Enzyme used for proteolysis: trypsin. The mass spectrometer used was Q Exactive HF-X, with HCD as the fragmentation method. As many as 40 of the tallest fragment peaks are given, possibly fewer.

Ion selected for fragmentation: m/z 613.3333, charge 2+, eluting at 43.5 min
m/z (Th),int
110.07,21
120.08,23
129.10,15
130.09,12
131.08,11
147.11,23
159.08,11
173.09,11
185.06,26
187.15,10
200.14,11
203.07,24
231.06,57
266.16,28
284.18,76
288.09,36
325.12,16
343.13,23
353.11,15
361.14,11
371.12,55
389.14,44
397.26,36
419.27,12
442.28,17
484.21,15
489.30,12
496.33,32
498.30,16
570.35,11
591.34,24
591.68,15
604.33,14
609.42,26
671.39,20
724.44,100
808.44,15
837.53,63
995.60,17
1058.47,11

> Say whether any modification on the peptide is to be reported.
No reportable modification.

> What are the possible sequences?
DDGTIDIVIHK
Confidence: 0.99

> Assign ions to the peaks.
110.07 = Imm-H, 129.10 = y1-18, 130.09 = y1-17, 131.08 = internal-GT-28, 147.11 = y1, 159.08 = internal-GT, 203.07 = a2, 231.06 = b2, 266.16 = y2-18, 284.18 = y2, 288.09 = b3, 361.14 = a4, 371.12 = b4-18, 389.14 = b4, 397.26 = y3, 419.27 = y7(2+), 484.21 = b5-18, 489.30 = y9-18(2+), 496.33 = y4, 498.30 = y9(2+), 604.33 = prec-18(2+), 609.42 = y5, 724.44 = y6, 837.53 = y7, 995.60 = y9

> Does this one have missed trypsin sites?
The peptide contains none.